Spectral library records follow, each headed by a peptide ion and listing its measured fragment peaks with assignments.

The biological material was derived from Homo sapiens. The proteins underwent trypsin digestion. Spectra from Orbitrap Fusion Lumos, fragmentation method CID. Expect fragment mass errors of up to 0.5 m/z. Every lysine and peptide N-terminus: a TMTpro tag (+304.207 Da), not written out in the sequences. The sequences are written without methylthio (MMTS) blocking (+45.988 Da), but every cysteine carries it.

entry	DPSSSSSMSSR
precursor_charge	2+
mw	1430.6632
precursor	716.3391
1) 348.31 | 1
2) 419.33 | 2
3) 420.33 | 55 <b1>
4) 421.41 | 1 <b1 iso1>
5) 434.31 | 4
6) 435.37 | 1
7) 458.81 | 1
8) 505.29 | 4
9) 506.28 | 2
10) 604.32 | 2
11) 654.37 | 1
12) 673.63 | 1
13) 677.48 | 1
14) 683.52 | 2
15) 684.49 | 4
16) 689.26 | 1
17) 691.51 | 2 <b4>
18) 692.42 | 2
19) 695.39 | 2
20) 698.43 | 7
21) 699.44 | 2
22) 701.45 | 4
23) 704.36 | 2
24) 707.34 | 16 <p-18^2>
25) 708.09 | 2
26) 828.38 | 2
27) 865.44 | 1
28) 926.46 | 3
29) 927.46 | 6
30) 934.47 | 1
31) 952.41 | 1
32) 994.43 | 4 <y10-18>
33) 995.38 | 1
34) 997.48 | 2
35) 998.46 | 4
36) 999.42 | 1
37) 1012.45 | 100 <y10>
38) 1013.41 | 17 <y10 iso1>
39) 1083.47 | 2
40) 1127.44 | 2
41) 1170.56 | 1
42) 1199.56 | 1
43) 1202.54 | 2
44) 1254.48 | 1
45) 1257.53 | 2
46) 1270.52 | 9
47) 1271.52 | 13
48) 1272.50 | 9
49) 1273.59 | 6
50) 1274.58 | 10
51) 1275.57 | 11
52) 1276.56 | 2
53) 1277.55 | 7
54) 1278.45 | 1
Probability correct: 0.99

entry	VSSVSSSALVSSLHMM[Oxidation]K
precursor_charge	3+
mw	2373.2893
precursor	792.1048
1) 230.04 | 4
2) 305.25 | 4
3) 362.28 | 5
4) 382.53 | 4
5) 404.31 | 8 <b1>
6) 433.90 | 6 <y4^2>
7) 451.49 | 15 <y1>
8) 496.41 | 18 <b8-18^2>
9) 505.37 | 5 <b8^2>
10) 534.28 | 10 <y6^2>
11) 545.18 | 4
12) 561.87 | 8 <b9^2>
13) 598.33 | 8 <y2>
14) 611.57 | 10 <b10^2>
15) 626.89 | 5 <y8^2>
16) 655.14 | 4 <b11^2>
17) 665.28 | 7
18) 695.40 | 5
19) 696.25 | 4
20) 703.38 | 5
21) 711.31 | 8 <y3-18>
22) 729.43 | 13 <y3>
23) 759.29 | 8
24) 760.25 | 4
25) 764.87 | 7
26) 770.80 | 100
27) 774.47 | 6
28) 776.56 | 4
29) 783.36 | 13
30) 786.19 | 4 <p-18^3>
31) 802.58 | 5
32) 809.40 | 6
33) 823.70 | 20 <b14^2>
34) 824.42 | 6
35) 866.43 | 13 <y4>
36) 872.50 | 11
37) 873.45 | 5
38) 889.05 | 21 <b15^2>
39) 932.09 | 4
40) 962.67 | 7
41) 979.64 | 7 <y5>
42) 986.03 | 14 <y16^2>
43) 1002.73 | 6
44) 1009.43 | 5 <b8>
45) 1010.50 | 4
46) 1076.64 | 8
47) 1077.57 | 8
48) 1107.40 | 18
49) 1108.21 | 9
50) 1109.01 | 8
51) 1110.12 | 13
52) 1153.65 | 8 <y7>
53) 1179.65 | 4
54) 1221.66 | 18 <b10>
55) 1222.53 | 5 <b10 iso1>
56) 1408.76 | 4
57) 1421.77 | 10
58) 1422.77 | 19
59) 1423.78 | 13
60) 1424.75 | 6
61) 1425.86 | 15
62) 1426.76 | 15
63) 1427.81 | 8
64) 1428.76 | 6
Probability correct: 0.98

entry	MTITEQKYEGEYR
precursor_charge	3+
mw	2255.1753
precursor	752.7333
1) 338.18 | 21 <y2>
2) 339.17 | 10
3) 436.21 | 5 <b1>
4) 451.34 | 5
5) 524.22 | 15 <y4>
6) 525.29 | 4 <y4 iso1>
7) 607.25 | 4
8) 613.08 | 5
9) 617.32 | 4
10) 650.17 | 7
11) 654.63 | 7
12) 676.45 | 5
13) 677.36 | 9
14) 678.48 | 6
15) 679.61 | 8
16) 689.12 | 7
17) 689.84 | 8
18) 709.57 | 5
19) 720.91 | 21 <b7^2>
20) 725.73 | 6
21) 735.17 | 11
22) 736.15 | 7
23) 738.83 | 10
24) 742.18 | 5
25) 744.02 | 16
26) 745.13 | 4
27) 746.85 | 10 <p-18^3>
28) 790.69 | 17
29) 802.85 | 8 <b8^2>
30) 816.02 | 11
31) 839.36 | 4
32) 860.65 | 4 <y11^2>
33) 867.16 | 27 <b9^2>
34) 868.35 | 6
35) 869.06 | 6
36) 873.12 | 5
37) 880.51 | 7 <b5>
38) 895.72 | 7
39) 897.87 | 4
40) 911.22 | 16 <y12^2>
41) 922.08 | 5
42) 933.73 | 4
43) 945.72 | 6
44) 951.83 | 8
45) 960.24 | 67 <b11^2>
46) 961.10 | 9
47) 976.92 | 6
48) 1007.58 | 4
49) 1012.61 | 4
50) 1013.73 | 11
51) 1014.54 | 4
52) 1039.62 | 8
53) 1040.71 | 11
54) 1041.99 | 12 <b12^2>
55) 1042.73 | 6
56) 1048.36 | 45
57) 1049.14 | 82
58) 1050.27 | 100
59) 1051.11 | 81
60) 1051.96 | 18
61) 1052.67 | 4
62) 1062.50 | 6
63) 1063.86 | 6
64) 1064.56 | 5
Probability correct: 0.99

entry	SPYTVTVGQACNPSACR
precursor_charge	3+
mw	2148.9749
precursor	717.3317
1) 324.14 | 5 <y2>
2) 395.18 | 6 <y3>
3) 417.93 | 6
4) 426.87 | 5
5) 451.29 | 5
6) 457.20 | 5 <y8^2>
7) 468.34 | 29
8) 477.36 | 15 <b6^2>
9) 508.36 | 16
10) 509.18 | 4
11) 517.93 | 66
12) 518.83 | 4
13) 526.85 | 9 <b7^2>
14) 555.39 | 15 <b8^2>
15) 579.29 | 28 <y5>
16) 580.22 | 6 <y5 iso1>
17) 599.31 | 4 <y11^2>
18) 619.45 | 5 <b9^2>
19) 638.48 | 6
20) 646.42 | 3
21) 655.06 | 100 <b10^2>
22) 655.93 | 7
23) 671.49 | 14
24) 693.24 | 16 <y6>
25) 694.34 | 6 <y6 iso1>
26) 699.41 | 5 <y13^2>
27) 711.58 | 3
28) 721.08 | 3
29) 729.74 | 6
30) 747.84 | 4
31) 760.91 | 8
32) 764.71 | 4
33) 765.38 | 12
34) 766.08 | 4
35) 769.73 | 9
36) 777.62 | 5
37) 786.59 | 19 <b12^2>
38) 787.38 | 6
39) 842.20 | 51 <y7>
40) 843.15 | 27 <y7 iso1>
41) 844.19 | 7
42) 845.21 | 5
43) 852.43 | 16 <b5>
44) 853.49 | 6 <b5 iso1>
45) 870.36 | 4
46) 872.40 | 8
47) 878.24 | 5
48) 905.48 | 10
49) 913.34 | 10 <y8>
50) 914.22 | 7 <y8 iso1>
51) 915.13 | 4
52) 935.42 | 6
53) 936.55 | 3
54) 953.54 | 7 <b6>
55) 954.54 | 4 <b6 iso1>
56) 957.41 | 5
57) 1041.36 | 5 <y9>
58) 1042.27 | 6
59) 1052.58 | 9 <b7>
60) 1053.54 | 7 <b7 iso1>
61) 1098.38 | 24 <y10>
62) 1099.38 | 15 <y10 iso1>
63) 1100.34 | 4
64) 1109.53 | 5 <b8>
Probability correct: 0.99

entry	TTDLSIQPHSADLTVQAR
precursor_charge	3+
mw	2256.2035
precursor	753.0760
1) 235.07 | 8
2) 388.39 | 8
3) 402.76 | 9
4) 549.39 | 18 <y10^2>
5) 554.20 | 9
6) 574.35 | 17 <y5>
7) 588.84 | 33 <y11-18^2>
8) 598.01 | 75 <y11^2>
9) 598.96 | 18
10) 622.41 | 49 <b3>
11) 623.30 | 15 <b3 iso1>
12) 635.35 | 17
13) 644.25 | 13
14) 649.38 | 24 <b9^2>
15) 653.00 | 18 <y12-18^2>
16) 653.69 | 13
17) 687.37 | 27 <y6>
18) 688.34 | 8 <y6 iso1>
19) 702.12 | 7
20) 714.58 | 9
21) 728.28 | 8 <b11^2>
22) 730.33 | 9
23) 735.31 | 21 <b4>
24) 738.06 | 13
25) 741.94 | 21
26) 744.46 | 13
27) 747.27 | 15 <p-18^3>
28) 783.49 | 7
29) 786.27 | 13
30) 802.34 | 16 <y7>
31) 804.42 | 33 <b5-18>
32) 805.47 | 15 <b5-18 iso1>
33) 809.47 | 9 <y15-18^2>
34) 818.73 | 48 <y15^2>
35) 822.41 | 31 <b5>
36) 823.41 | 14 <b5 iso1>
37) 873.57 | 20 <y8>
38) 874.48 | 15
39) 875.30 | 7
40) 876.85 | 14
41) 917.53 | 15 <b6-18 or y17-18^2>
42) 935.52 | 32 <b6>
43) 936.55 | 17 <b6 iso1>
44) 942.65 | 8 <b15^2>
45) 960.48 | 46 <y9>
46) 961.49 | 25 <y9 iso1>
47) 1006.73 | 13 <b16^2>
48) 1034.03 | 8
49) 1035.64 | 10
50) 1042.73 | 16
51) 1048.97 | 12
52) 1049.70 | 16
53) 1050.73 | 24
54) 1051.72 | 13
55) 1052.87 | 8
56) 1063.57 | 100 <b7>
57) 1064.48 | 43 <b7 iso1>
58) 1065.58 | 7
59) 1079.54 | 8 <y10-18>
60) 1097.58 | 7 <y10>
61) 1177.48 | 10
62) 1194.60 | 56 <y11>
63) 1195.54 | 39 <y11 iso1>
64) 1196.71 | 14
Probability correct: 0.99